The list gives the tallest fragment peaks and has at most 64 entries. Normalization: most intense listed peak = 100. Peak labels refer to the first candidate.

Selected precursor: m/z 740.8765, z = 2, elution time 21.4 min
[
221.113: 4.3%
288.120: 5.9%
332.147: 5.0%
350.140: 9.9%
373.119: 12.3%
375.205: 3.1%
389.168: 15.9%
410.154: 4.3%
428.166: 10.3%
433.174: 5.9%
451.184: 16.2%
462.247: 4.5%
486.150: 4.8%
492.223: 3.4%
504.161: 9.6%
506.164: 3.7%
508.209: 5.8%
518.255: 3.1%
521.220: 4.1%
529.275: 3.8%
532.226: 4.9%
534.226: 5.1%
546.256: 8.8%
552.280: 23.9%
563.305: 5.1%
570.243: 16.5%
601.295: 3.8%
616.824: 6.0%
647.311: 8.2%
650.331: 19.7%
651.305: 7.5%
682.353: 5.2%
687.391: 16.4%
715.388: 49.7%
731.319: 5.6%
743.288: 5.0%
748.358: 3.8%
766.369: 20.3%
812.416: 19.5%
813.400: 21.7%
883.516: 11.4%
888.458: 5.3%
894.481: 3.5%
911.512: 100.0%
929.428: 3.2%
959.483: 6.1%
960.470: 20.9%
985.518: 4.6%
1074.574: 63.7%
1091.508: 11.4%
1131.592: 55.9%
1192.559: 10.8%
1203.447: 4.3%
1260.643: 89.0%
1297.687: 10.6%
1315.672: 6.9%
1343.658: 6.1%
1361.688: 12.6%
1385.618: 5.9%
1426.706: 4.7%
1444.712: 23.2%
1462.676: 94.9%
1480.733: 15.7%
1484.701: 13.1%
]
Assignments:
911.512  b8
1260.643  b11
1074.574  b9
1131.592  b10
715.388  b6
766.369  y7
570.243  y5
687.391  a6
451.184  int(YGET)
389.168  y4-18
1361.688  b12
883.516  a8
546.256  int(PVYGE)
651.305  y6-18
288.120  int(GET)
332.147  y3-18
221.113  y2
529.275  b9-17^2+
748.358  y7-18
894.481  b8-17
929.428  y8
Sequences that fit:
1) RPALNYPVYGETT 99%
PTMs: none; Chemical formula: C67H101N17O21; Calculated mass: 1479.7358 Da; Source protein: Proteoglycan 4 (PRG4, Q92954); Taxon: Homo sapiens; Precursor neutral mass: 1479.738 Da; Residues the ladder does not order: R1-N5, P7-V8

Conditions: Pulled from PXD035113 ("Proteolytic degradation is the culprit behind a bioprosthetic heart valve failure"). The material is from Homo sapiens. Digestion: trypsin. Source instrument: maXis.